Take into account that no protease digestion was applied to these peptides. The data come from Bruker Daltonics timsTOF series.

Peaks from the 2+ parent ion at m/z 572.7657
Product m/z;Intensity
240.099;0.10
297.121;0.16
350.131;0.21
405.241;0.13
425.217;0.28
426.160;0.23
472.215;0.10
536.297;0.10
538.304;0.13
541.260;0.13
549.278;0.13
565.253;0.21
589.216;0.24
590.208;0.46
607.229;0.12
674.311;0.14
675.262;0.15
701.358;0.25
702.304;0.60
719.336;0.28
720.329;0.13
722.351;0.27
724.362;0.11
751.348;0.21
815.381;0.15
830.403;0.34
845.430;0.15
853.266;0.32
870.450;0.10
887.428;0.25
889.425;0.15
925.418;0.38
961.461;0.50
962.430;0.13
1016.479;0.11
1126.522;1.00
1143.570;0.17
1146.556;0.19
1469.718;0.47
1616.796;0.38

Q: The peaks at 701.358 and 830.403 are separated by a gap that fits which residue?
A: The gap equals 129.045 and corresponds to glutamate (E), which has a residue mass of 129.043.

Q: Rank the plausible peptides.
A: QEGEYIKMF
Certainty: 99%

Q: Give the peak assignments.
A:
702.304  b6-H2O
961.461  b8-H2O
590.208  b5-NH3
830.403  y6
425.217  y3
887.428  y7
701.358  y5
589.216  b5-H2O
426.160  b4-H2O
350.131  GEY internal
297.121  y2
405.241  YIK internal
720.329  b6
962.430  b8-NH3
538.304  y4
607.229  b5
1016.479  y8
240.099  b2-H2O

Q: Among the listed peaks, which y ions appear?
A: y2, y3, y4, y5, y6, y7 and y8.